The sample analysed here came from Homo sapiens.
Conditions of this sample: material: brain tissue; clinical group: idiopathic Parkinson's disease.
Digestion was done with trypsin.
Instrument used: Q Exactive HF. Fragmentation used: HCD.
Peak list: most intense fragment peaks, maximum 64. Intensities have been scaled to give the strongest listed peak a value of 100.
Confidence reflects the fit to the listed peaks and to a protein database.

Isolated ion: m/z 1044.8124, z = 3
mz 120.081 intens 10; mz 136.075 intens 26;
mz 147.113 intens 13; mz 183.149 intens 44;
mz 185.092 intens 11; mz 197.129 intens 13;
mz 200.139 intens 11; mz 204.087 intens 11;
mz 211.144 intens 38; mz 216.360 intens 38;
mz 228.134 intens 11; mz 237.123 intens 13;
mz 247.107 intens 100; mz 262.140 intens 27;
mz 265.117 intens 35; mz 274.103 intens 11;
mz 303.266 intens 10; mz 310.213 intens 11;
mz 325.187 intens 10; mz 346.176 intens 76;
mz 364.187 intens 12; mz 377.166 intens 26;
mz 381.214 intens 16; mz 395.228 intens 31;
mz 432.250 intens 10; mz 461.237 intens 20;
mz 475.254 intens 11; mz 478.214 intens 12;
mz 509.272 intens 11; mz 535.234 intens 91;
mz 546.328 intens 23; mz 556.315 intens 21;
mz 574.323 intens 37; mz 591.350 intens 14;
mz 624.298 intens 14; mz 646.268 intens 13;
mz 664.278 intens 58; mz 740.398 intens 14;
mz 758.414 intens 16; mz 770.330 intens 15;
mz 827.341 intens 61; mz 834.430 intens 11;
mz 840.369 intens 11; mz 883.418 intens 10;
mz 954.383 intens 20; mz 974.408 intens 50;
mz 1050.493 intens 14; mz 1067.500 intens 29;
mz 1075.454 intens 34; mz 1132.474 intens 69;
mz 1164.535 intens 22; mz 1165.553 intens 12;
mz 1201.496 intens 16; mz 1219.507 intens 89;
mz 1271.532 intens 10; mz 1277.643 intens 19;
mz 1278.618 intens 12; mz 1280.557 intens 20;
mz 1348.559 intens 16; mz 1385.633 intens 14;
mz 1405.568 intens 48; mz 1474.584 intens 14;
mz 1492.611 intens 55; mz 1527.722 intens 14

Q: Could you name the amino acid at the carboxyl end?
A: The residue is lysine (K).

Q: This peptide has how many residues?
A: Peptide length = 29 residues.

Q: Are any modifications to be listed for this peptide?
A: None.

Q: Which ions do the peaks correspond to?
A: y(1) +K = 147.113, y(2) +D = 262.140, y(3) +D = 377.166, y(4) +T = 478.214, y(5) +G = 535.234, y(6) +E = 664.278, y(7) +Y = 827.341, y(8) +F = 974.408, y(9) +T = 1075.454, y(10) +G = 1132.474, y(11) +S = 1219.507, y(12) +E = 1348.559, y(13) +G = 1405.568, y(14) +S = 1492.611, b(2) +YT = 265.117, b(3) +V = 364.187, b(4) +P = 461.237, b(5) +L = 574.323, b(7) +PS = 758.414, b(14) = 1527.722, y(6)-H2O = 646.268, y(11)-H2O = 1201.496, y(14)-H2O = 1474.584, y(24)-NH3++ = 1271.532, b(2)-H2O = 247.107, b(3)-H2O = 346.176, b(5)-H2O = 556.315, b(7)-H2O = 740.398, a(2) = 237.123, a(5) = 546.328, int PL-CO = 183.149, int PS = 185.092, int VP = 197.129, int VQ-CO = 200.139, int PL = 211.144, int VQ = 228.134, int SGE = 274.103, int VPL = 310.213, int PVQ = 325.187, int PSPV = 381.214, int PLPS = 395.228, int PSPVQ = 509.272, int PLPSPV = 591.350, int PSPVQD = 624.298, immonium F = 120.081, immonium Y = 136.075

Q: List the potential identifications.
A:
- YTVPLPSPVQDSENLSGESGTFYEGTDDK (prob. 99%)

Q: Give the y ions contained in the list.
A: y1, y2, y3, y4, y5, y6, y7, y8, y9, y10, y11, y12, y13 and y14.

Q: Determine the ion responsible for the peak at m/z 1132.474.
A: The identity of the m/z 1132.474 peak is y(10): the last 10 residues (GTFYEGTDDK), charge 1+.

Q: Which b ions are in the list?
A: b2, b3, b4, b5, b7 and b14.

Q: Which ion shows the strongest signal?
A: The signal at m/z 247.107 corresponds to b(2)-H2O, namely the first 2 residues (YT), charge 1+ after loss of water.